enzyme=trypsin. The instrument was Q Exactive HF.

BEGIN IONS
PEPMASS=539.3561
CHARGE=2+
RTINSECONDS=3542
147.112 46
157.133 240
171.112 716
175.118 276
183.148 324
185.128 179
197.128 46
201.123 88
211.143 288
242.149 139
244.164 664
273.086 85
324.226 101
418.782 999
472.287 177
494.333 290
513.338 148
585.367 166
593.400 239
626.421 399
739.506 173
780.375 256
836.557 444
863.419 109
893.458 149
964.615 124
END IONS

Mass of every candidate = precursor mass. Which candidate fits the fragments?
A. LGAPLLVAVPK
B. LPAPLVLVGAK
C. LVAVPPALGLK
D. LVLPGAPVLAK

Candidate A. Matched b and y ions by option: 10 for A, 4 for B, 2 for C and 2 for D.

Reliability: 99%
Ions assigned:
147.112,y1
171.112,b2
183.148,int PL-CO
197.128,int VP
211.143,int PL
242.149,b3
244.164,y2
324.226,int PLL
418.782,y8++
494.333,int PLLVA
513.338,y5
593.400,int PLLVAV
626.421,y6
739.506,y7
836.557,y8
964.615,y10